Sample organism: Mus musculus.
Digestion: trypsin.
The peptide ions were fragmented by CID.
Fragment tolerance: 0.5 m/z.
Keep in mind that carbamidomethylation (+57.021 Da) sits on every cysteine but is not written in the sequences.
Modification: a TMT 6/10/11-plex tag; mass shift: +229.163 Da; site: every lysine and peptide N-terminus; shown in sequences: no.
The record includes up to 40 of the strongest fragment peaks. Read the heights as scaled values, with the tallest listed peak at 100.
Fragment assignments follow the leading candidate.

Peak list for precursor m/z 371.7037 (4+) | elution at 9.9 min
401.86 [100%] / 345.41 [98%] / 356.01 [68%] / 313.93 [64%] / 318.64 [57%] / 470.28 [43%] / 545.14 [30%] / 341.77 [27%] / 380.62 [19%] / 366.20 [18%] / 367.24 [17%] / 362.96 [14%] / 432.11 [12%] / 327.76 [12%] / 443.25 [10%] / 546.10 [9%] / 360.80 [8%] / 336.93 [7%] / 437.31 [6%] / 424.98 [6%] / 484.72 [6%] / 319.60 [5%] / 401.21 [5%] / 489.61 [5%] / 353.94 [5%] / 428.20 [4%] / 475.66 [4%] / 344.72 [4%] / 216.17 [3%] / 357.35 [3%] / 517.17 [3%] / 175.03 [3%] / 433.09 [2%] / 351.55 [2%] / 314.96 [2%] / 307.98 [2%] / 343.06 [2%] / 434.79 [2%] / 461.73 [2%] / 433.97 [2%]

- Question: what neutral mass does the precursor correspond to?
  1482.786 Da. Working: subtract the proton mass 1.00728 from the m/z, then multiply by 4.

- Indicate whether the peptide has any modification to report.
  Modifications to report: none.

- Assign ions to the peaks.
  175.03 (y(1)), 313.93 (y(8) 3+), 341.77 (b(4) 2+), 366.20 (y(6) 2+), 380.62 (y(10) 3+), 401.86 (y(7) 2+), 432.11 (b(2)), 433.09 (b(2) isotope), 470.28 (y(8) 2+), 484.72 (b(7) 2+), 545.14 (b(3)), 546.10 (b(3) isotope)

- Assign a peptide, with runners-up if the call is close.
  DSLHANTANRR
Estimated confidence: confident

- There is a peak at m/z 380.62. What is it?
  Peak at m/z 380.62, assigned y(10) 3+: the last 10 residues (SLHANTANRR), charge 3+.

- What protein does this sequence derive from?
  Voltage-dependent calcium channel gamma-2 subunit (Cacng2, O88602), residues 309 to 319.

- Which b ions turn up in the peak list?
  b2, b3, b4 and b7.

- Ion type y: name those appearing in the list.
  y1, y6, y7, y8 and y10.